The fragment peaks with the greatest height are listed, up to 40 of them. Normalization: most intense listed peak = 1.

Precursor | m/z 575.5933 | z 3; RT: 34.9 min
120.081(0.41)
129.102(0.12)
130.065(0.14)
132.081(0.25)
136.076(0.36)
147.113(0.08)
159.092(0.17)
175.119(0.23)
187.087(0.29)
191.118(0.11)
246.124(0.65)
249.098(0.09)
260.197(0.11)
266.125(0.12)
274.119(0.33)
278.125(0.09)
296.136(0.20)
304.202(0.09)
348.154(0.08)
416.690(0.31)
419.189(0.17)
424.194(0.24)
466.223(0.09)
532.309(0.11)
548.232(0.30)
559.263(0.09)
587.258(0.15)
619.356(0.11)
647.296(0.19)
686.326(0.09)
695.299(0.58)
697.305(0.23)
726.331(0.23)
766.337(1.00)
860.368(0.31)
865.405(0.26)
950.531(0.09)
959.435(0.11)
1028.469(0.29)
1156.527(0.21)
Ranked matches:
1. SWSAHQYVAFEDER | 99%
Modifications: none
Theoretical neutral mass: 1723.7590 Da
Mass error: -0.6 ppm
Intensity explained: 74%
Neutral mass: 1723.758 Da
Residues the ladder does not order: S1-W2, S3-A4, D12-E13
Matched peaks: imm F at 120.081; imm Y at 136.076; imm W at 159.092; y1 at 175.119; a2 at 246.124; int(HQ) at 266.125; b2 at 274.119; int(SAH-H2O) at 278.125; int(SAH) at 296.136; y5++ at 348.154; y3 at 419.189; int(SAHQ) at 424.194; y4 at 548.232; y10++ at 647.296; y5 at 695.299; b6 at 697.305; y12++ at 726.331; y6 at 766.337; b7 at 860.368; y7 at 865.405; b8 at 959.435; y8 at 1028.469; y9 at 1156.527

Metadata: The biological material was derived from Cupriavidus necator H16. Sample details: strain: H16 (DSM 428); genome: GCA_000009285.2; material: whole cells; setting: chemostat steady state; medium: minimal medium, ammonium limitation (fructose carbon source); dilution rate: 0.20 per hour. The proteins underwent trypsin digestion. Spectra were acquired by HCD fragmentation; the instrument was Q Exactive HF.